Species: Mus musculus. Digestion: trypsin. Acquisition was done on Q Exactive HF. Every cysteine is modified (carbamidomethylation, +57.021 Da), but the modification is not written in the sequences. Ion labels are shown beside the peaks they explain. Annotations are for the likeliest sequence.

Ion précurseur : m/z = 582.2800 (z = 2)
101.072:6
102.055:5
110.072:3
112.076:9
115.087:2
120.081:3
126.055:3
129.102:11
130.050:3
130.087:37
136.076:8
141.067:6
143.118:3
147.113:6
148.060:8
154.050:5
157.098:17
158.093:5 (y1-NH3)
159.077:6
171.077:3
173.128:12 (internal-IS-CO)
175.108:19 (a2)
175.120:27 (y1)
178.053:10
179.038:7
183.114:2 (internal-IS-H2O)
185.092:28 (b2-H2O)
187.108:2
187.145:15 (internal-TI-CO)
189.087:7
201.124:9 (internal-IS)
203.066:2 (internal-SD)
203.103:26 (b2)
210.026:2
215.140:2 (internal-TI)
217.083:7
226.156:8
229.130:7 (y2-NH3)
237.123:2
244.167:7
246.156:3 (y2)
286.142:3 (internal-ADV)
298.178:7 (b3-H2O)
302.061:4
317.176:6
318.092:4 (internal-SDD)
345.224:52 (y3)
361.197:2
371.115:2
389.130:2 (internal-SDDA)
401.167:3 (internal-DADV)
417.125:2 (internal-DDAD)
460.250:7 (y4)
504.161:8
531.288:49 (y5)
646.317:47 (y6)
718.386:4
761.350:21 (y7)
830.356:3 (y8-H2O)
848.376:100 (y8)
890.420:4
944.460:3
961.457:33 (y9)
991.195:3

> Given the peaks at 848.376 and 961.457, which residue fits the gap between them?
The observed gap, 113.081, agrees with the residue mass of leucine or isoleucine (L/I), 113.084.

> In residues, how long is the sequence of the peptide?
Its length is 11 residues.

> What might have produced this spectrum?
TTISDDADVAR, probability 99%

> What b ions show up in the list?
b2.